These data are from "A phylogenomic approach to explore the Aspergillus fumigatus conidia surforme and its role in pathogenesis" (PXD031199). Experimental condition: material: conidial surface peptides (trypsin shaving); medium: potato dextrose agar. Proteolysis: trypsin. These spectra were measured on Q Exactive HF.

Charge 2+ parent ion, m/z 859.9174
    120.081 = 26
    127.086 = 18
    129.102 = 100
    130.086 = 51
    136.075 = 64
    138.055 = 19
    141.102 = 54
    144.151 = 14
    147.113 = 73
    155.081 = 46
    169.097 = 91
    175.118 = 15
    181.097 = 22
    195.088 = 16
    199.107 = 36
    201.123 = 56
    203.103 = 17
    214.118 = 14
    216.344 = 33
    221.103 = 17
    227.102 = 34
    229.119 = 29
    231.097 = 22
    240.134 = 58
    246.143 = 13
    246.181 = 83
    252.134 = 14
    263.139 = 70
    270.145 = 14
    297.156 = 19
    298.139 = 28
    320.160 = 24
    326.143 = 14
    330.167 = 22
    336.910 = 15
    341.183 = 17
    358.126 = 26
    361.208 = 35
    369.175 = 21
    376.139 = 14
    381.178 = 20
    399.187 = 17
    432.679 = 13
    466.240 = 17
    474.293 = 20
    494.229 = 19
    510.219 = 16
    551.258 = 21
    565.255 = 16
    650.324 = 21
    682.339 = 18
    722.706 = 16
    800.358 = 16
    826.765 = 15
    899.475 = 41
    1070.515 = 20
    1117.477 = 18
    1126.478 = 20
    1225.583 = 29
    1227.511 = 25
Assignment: DLQHGVDESYTLDVK, 99%
Calculated monoisotopic mass: 1717.8159 Da; Error: +2.5 ppm; Share of listed intensity explained: 39%; Bonds covered: 8 of 14; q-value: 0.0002; Peptide ends: one end was not made by the enzyme
Identified fragments: {"129.10": "y1-H2O", "130.09": "y1-NH3", "136.08": "immonium Y", "147.11": "y1", "201.12": "a2", "229.12": "b2", "246.18": "y2", "330.17": "TLD internal", "361.21": "y3", "466.24": "a4", "474.29": "y4", "494.23": "b4", "551.26": "b5", "650.32": "b6", "1126.48": "b10-H2O", "1225.58": "y11", "1227.51": "b11-H2O"}